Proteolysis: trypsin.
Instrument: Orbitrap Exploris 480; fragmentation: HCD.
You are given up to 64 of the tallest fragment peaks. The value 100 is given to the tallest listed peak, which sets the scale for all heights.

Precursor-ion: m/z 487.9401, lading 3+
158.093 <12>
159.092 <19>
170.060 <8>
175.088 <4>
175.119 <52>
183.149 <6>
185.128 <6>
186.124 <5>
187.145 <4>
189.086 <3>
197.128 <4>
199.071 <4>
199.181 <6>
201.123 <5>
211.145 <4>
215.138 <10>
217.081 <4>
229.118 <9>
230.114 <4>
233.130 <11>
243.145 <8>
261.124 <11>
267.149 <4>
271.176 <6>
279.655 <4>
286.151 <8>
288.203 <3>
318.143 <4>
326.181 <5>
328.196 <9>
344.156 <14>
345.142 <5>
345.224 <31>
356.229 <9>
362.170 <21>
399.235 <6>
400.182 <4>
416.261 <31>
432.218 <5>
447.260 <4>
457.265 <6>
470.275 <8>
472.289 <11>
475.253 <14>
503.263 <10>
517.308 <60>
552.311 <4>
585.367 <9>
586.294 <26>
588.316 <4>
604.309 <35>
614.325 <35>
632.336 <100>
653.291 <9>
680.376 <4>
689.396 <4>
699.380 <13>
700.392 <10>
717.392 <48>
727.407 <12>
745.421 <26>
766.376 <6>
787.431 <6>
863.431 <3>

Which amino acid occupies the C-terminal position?
R (arginine).

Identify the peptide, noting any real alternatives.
{"GGKPYTLIDTAGLR": "confident, 99%"}

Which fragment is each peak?
- 158.093: y1-NH3
- 175.119: y1
- 186.124: int GK
- 187.145: int TL-CO
- 189.086: int DT-CO
- 197.128: int TL-H2O
- 199.071: int DT-H2O
- 201.123: int ID-CO
- 215.138: int TL
- 217.081: int DT
- 229.118: int ID
- 230.114: int TAG
- 233.130: int PY-CO
- 243.145: b3
- 261.124: int PY
- 271.176: y2-NH3
- 288.203: y2
- 328.196: y3-NH3
- 345.142: int DTAG
- 345.224: y3
- 362.170: int PYT
- 399.235: y4-NH3
- 416.261: y4
- 475.253: int PYTL
- 503.263: b5
- 517.308: y5
- 586.294: b6-H2O
- 604.309: b6
- 614.325: y6-H2O
- 632.336: y6
- 689.396: a7
- 699.380: b7-H2O
- 717.392: b7
- 727.407: y7-H2O
- 745.421: y7

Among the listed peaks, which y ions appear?
y1, y2, y3, y4, y5, y6 and y7.